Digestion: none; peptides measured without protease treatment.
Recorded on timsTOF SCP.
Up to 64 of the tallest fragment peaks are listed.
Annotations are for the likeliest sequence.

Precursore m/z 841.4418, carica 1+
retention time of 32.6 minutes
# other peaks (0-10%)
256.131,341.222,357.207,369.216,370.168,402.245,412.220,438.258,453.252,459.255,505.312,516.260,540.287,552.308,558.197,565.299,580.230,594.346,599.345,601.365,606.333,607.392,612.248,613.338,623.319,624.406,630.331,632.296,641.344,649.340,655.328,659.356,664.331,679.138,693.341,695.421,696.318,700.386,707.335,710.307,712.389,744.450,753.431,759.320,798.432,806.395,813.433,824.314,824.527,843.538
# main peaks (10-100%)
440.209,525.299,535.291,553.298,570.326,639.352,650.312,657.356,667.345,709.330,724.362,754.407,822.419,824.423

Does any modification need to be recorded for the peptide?
No, none to report.

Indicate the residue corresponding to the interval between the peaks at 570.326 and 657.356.
Taking the difference yields 87.030, in agreement with serine (S), residue mass 87.032.

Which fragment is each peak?
570.326 = y6, 553.298 = b6, 824.423 = parent-NH3, 667.345 = b7, 639.352 = y7-H2O, 657.356 = y7, 535.291 = b6-H2O, 440.209 = b5, 525.299 = a6, 724.362 = b8, 650.312 = b7-NH3, 754.407 = y8, 707.335 = b8-NH3, 649.340 = b7-H2O, 369.216 = int(SPAL), 453.252 = int(PALNG), 256.131 = int(SPA), 412.220 = a5

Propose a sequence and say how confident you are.
SPSPALNGV
Estimated confidence: very strong
Other contenders: -

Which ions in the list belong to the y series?
y6, y7 and y8.

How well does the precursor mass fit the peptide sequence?
Error +0.5 ppm vs. calculated m/z 841.4414.